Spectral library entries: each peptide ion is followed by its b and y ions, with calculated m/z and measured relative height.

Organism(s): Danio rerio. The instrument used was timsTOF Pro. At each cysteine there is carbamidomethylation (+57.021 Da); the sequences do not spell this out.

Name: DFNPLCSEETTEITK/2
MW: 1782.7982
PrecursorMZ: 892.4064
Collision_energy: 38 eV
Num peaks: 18
248.160 31 y2
263.103 81 b2
361.245 31 y3
377.146 83 b3
474.198 26 b4
490.287 53 y4
587.282 31 b5
591.335 25 y5
692.383 12 y6
747.313 17 b6
821.425 100 y7
834.345 40 b7
950.468 51 y8
1037.500 16 y9
1092.430 13 b9
1197.530 27 y10
1310.614 48 y11
1407.667 42 y12

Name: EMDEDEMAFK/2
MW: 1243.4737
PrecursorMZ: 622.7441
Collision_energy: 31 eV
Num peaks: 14
261.090 17 b2
294.181 50 y2
365.218 63 y3
376.117 35 b3
496.259 32 y4
505.160 55 b4
620.187 8 b5
625.301 85 y5
740.328 100 y6
749.229 21 b6
869.371 45 y7
880.270 15 b7
984.398 50 y8
1115.438 15 y9

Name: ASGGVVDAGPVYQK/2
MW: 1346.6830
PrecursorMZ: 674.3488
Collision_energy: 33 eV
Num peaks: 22
273.119 24 b4
275.171 5 y2
372.188 59 b5
438.235 26 y3
471.256 15 b6
537.303 3 y4
586.283 9 b7
634.356 28 y5
657.320 6 b8
691.377 53 y6
714.342 7 b9
762.414 38 y7
811.394 1 b10
877.441 100 y8
910.463 5 b11
976.510 81 y9
1073.526 2 b12
1075.578 7 y10
1132.600 7 y11
1189.621 6 y12
1201.585 2 b13
1276.653 2 y13

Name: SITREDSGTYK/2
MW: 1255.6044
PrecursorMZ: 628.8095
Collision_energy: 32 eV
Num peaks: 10
310.176 13 y2
458.272 33 b4
555.277 67 y5
670.304 24 y6
702.342 100 b6
789.374 31 b7
846.395 11 b8
947.443 29 b9
1056.496 40 y9
1110.506 13 b10